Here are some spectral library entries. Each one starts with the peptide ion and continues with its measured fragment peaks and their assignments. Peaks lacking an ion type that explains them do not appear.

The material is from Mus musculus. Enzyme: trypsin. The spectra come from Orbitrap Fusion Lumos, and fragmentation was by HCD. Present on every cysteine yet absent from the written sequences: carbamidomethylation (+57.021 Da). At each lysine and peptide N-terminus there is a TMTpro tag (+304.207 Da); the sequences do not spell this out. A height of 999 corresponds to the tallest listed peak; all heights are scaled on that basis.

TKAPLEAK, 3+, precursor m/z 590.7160
(305.215,322) cleaved tag
(406.262,192) b1
(419.786,272) b2 2+
(451.321,465) y1
(455.305,566) b3 2+
(522.358,430) y2
(560.375,205) b5 2+
(624.895,471) b6 2+
(651.402,349) y3
(660.417,121) b7 2+
(682.942,130) y7 2+
(764.485,75) y4
(838.569,87) b2
(861.538,999) y5
(909.604,182) b3
(932.576,258) y6
(1248.788,85) b6
Assignment confidence: high, 99%